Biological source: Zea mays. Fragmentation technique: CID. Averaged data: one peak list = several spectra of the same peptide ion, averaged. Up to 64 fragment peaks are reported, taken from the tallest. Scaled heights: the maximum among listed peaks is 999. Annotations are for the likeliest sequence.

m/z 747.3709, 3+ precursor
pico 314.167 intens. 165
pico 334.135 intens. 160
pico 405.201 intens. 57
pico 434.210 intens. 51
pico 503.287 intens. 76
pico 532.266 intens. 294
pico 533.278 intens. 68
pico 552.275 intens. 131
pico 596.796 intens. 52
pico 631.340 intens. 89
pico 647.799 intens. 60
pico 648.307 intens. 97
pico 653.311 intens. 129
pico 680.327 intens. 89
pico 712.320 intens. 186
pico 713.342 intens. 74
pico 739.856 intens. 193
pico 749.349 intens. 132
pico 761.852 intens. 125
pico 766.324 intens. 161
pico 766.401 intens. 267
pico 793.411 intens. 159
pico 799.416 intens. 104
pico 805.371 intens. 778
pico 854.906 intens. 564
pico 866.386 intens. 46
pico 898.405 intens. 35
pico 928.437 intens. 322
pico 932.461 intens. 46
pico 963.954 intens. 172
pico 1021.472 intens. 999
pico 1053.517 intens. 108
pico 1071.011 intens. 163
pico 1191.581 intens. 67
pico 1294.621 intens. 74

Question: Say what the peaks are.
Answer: b3 314.167; int DAF 334.135; int AFVS 405.201; y5 503.287; b5 532.266; b5 iso1 533.278; b6 631.340; y11^2+ 647.799; y12^2+ 712.320; y13^2+ 761.852; b8-H2O 799.416; b14^2+ 805.371; y15^2+ 854.906; y16^2+ 928.437; y17^2+ 963.954; y18^2+ 1021.472; y19^2+ 1071.011; y11 1294.621

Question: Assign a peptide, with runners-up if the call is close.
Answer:
#1 VVDAFVSVETFDHYQSAGIR | 0.99

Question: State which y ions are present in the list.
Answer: y5, y11, y12, y13, y15, y16, y17, y18 and y19.

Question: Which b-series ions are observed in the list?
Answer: b3, b5, b6 and b14.